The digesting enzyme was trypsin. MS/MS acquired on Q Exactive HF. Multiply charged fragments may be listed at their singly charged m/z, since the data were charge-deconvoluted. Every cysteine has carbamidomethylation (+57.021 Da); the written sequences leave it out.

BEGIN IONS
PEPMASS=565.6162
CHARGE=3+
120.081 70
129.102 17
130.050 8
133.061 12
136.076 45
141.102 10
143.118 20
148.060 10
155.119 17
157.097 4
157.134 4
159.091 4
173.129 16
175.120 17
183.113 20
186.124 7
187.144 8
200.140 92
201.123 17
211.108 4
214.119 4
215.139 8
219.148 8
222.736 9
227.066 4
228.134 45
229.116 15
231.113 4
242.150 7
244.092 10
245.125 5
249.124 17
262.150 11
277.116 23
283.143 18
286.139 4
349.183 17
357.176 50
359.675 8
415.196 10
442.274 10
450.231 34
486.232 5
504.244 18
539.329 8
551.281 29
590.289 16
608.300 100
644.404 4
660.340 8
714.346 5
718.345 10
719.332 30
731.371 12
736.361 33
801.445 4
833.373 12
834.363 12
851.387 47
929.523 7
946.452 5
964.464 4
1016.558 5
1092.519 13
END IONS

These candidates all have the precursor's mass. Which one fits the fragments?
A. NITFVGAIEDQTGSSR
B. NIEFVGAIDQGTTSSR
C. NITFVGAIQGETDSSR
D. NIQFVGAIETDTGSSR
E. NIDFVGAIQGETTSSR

Choose B, NIEFVGAIDQGTTSSR. Matches (b and y ions) = 4 for A, 15 for B, 4 for C, 4 for D and 6 for E.

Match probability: 0.99
Annotated peaks: 120.081 imm(F), 129.102 int. VG-28, 157.097 int. VG, 175.120 y1, 200.140 a2, 211.108 b2-17, 228.134 b2, 242.150 int. GAI, 244.092 int. DQ, 245.125 y2-17, 262.150 y2, 349.183 y3, 357.176 b3, 359.675 y7-18^2, 450.231 y4, 486.232 b4-18, 504.244 b4, 551.281 y5, 590.289 y6-18, 608.300 y6, 660.340 b6, 714.346 b7-17, 718.345 y7-18, 719.332 y7-17, 731.371 b7, 736.361 y7, 833.373 y8-18, 834.363 y8-17, 851.387 y8, 946.452 y9-18, 964.464 y9, 1092.519 y11